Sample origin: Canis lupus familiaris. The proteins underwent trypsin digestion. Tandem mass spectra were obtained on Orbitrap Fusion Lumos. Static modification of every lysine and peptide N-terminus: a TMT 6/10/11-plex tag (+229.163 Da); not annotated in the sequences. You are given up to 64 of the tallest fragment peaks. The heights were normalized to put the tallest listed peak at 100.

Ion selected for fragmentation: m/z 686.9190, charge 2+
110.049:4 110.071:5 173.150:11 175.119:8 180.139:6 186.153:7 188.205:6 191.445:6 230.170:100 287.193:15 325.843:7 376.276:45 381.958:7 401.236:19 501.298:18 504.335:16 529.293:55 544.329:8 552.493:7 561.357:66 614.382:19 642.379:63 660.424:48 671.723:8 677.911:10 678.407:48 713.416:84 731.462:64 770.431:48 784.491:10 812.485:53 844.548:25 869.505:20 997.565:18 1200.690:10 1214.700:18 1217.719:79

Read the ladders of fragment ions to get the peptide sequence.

From precursor m/z 686.9190 and charge 2+, the neutral mass comes to 1371.823 Da.

In the y series, reading runs from the C-terminus and begins at water plus a proton (19.018):
y1 376.276: +357.258 = K(+229.16)
y2 504.335: +128.059 = Q
y3 561.357: +57.022 = G
y4 660.424: +99.067 = V
y5 731.462: +71.038 = A
y6 844.548: +113.086 = L/I
Remaining mass between the last y ion and MH+: 528.28 = residues not identified by this step

b ions: N-terminus first, starting mass one proton (1.007):
b1 287.193: +286.186 = G with the terminal +229.16
b2 401.236: +114.043 = N
b3 529.293: +128.057 = Q
b4 642.379: +113.086 = L/I
b5 713.416: +71.037 = A
b6 812.485: +99.069 = V
b7 869.505: +57.020 = G
b8 997.565: +128.060 = Q
Remainder from the last b ion to MH+ minus water: 357.26 = K(+229.16)

The spectrum matches GNQLAVGQK, whose calculated mass is 1371.824 Da. Note that the steps do not separate L from I.

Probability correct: 99%
Peaks accounted for: 230.170 tag ion, 287.193 b1, 376.276 y1, 401.236 b2, 501.298 a3, 504.335 y2, 529.293 b3, 544.329 y3-NH3, 561.357 y3, 614.382 a4, 642.379 b4, 660.424 y4, 677.911 precursor-H2O++, 678.407 precursor-NH3++, 713.416 b5, 731.462 y5, 784.491 a6, 812.485 b6, 844.548 y6, 869.505 b7, 997.565 b8